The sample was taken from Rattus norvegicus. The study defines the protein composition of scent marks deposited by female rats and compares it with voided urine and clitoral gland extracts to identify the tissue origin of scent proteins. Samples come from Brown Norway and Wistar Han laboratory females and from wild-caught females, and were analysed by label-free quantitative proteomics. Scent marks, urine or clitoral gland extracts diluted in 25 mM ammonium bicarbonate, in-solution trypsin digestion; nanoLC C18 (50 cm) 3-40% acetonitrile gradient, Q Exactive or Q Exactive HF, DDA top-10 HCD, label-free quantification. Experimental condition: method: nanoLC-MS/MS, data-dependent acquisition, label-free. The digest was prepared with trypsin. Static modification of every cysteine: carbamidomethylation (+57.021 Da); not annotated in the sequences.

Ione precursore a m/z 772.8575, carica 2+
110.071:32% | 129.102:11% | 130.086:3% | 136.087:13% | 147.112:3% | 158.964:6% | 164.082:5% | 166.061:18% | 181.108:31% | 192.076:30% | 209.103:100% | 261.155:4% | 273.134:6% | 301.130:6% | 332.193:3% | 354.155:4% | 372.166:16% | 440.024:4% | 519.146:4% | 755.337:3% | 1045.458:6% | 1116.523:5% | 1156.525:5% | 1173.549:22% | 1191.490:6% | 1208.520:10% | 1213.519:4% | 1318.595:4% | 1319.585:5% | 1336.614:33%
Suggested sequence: AHYGGFTVQTEANK, carrying a sodium ion in place of a proton (+21.982 Da) at an undetermined site (toss-up)
Observed mass: 1543.700 Da
What each peak is: imm H at 110.07 | y1-H2O at 129.10 | y1-NH3 at 130.09 | y1 at 147.11 | a2 at 181.11 | b2 at 209.10 | y2 at 261.16 | HY-CO internal at 273.13 | HY internal at 301.13 | y3 at 332.19 | b3-H2O at 354.16 | b3 at 372.17 | y10 at 1116.52 | y11-NH3 at 1156.53 | y11 at 1173.55 | b11 at 1213.52 | y12-H2O at 1318.60 | y12-NH3 at 1319.59 | y12 at 1336.61